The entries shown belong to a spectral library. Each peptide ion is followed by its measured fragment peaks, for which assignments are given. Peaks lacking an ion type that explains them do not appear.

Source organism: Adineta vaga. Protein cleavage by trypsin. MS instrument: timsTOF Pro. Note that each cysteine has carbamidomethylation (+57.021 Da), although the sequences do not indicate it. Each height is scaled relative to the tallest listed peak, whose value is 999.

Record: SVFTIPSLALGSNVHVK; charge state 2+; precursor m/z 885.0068
231.111 39 FT-H2O internal
249.125 39 FT internal
334.179 125 b3+
355.236 25 LALG internal
383.239 71 y3+
417.213 614 b4-H2O+
435.225 363 b4+
482.299 24 y4+
520.312 69 a5+
530.298 539 b5-H2O+
548.310 132 b5+
596.345 49 y5+
602.844 36 y12-NH3++
611.354 307 y12++
645.357 30 b6+
667.892 65 y13++
668.396 68 y13++ M+1
683.385 78 y6+
740.403 209 y7+
827.468 40 b8-H2O+
853.489 178 y8+
924.520 177 y9+
1037.602 41 y10+
1124.625 25 y11+
1203.681 39 y12-H2O+
1204.664 47 y12-NH3+
1221.693 999 y12+
Estimated confidence: 99%

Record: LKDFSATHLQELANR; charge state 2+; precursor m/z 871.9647
289.164 254 y2+
357.214 306 b3+
360.198 290 y3+
473.285 302 y4+
541.292 176 y9++
576.818 117 y10++
634.354 117 a6+
644.336 110 b6-H2O+
662.354 389 b6+
685.355 97 y12-NH3++
693.863 367 y12++
694.365 514 y12++ M+1
730.387 533 y6+
745.389 105 b7-H2O+
751.379 999 y13++
763.398 515 b7+
815.436 146 y14++
843.467 407 y7+
862.963 383 parent-H2O++
863.454 795 parent-NH3++
900.464 111 b8+
980.528 454 y8+
985.545 113 a9+
1013.542 146 b9+
1081.575 483 y9+
1152.613 187 y10+
1153.616 190 y10+ M+1
Estimated confidence: 99%

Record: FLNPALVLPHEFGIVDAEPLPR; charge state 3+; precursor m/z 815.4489
233.164 133 a2+
261.160 84 b2+
375.203 430 b3+
396.224 63 LNPA internal
472.249 61 b4+
482.313 257 y4+
494.333 41 PALVL internal
543.296 47 b5+
607.828 50 b11-NH3++
611.356 52 y5+
656.375 44 b6+
682.387 107 y6+
689.885 65 b12++
690.720 214 y19+++
728.733 234 y20+++
740.381 52 y13++
755.448 129 b7+
788.904 223 y14++
789.411 264 y14++ M+1
797.413 150 y7+
845.451 282 y15++
894.995 115 y16++
896.487 247 y8+
951.524 149 y17++
952.033 218 y17++ M+1
1035.572 999 y19++
1092.593 343 y20++
Estimated confidence: 99%